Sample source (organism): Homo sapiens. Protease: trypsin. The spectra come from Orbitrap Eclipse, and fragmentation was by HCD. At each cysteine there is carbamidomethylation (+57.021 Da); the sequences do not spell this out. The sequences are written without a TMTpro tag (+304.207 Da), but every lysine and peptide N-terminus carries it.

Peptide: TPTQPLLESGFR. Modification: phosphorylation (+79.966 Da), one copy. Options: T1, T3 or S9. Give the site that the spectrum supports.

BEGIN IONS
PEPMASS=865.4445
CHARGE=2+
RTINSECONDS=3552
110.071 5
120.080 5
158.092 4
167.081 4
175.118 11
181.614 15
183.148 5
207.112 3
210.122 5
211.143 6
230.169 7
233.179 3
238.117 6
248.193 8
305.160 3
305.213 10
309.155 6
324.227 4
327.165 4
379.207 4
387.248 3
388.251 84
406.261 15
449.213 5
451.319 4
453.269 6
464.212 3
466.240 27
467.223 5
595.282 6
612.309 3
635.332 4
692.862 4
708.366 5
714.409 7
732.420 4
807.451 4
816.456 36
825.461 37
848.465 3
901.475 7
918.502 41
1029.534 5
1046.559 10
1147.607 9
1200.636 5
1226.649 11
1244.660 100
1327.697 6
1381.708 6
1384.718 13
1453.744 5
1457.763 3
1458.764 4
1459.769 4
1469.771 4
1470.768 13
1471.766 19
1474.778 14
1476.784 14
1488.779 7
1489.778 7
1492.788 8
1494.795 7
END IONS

The modification is placed on T1, which gives T(+79.97)PTQPLLESGFR. Ion(s) y10 at 1147.607 and y11 at 1244.660: match for T1, no match for T3. It is T1, and not S9, that fits y4 at 466.240, y8 at 918.502 and y11 at 1244.660.

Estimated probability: 99%
Peak labels: {"imm(F)": 120.080, "y1-NH3": 158.092, "y1": 175.118, "PL-CO internal": 183.148, "PL internal": 211.143, "y2-NH3": 305.160, "whole tag": 305.213, "PTQ-H2O internal": 309.155, "PLL internal": 324.227, "PTQ internal": 327.165, "y3": 379.207, "y4-NH3": 449.213, "PLLE internal": 453.269, "y4": 466.240, "y5": 595.282, "y6": 708.366, "b4-H3PO4": 714.409, "p-H3PO4^2": 816.456, "y8-NH3": 901.475, "y8": 918.502, "y9-NH3": 1029.534, "y9": 1046.559, "y10": 1147.607, "y11-H2O": 1226.649, "y11": 1244.660}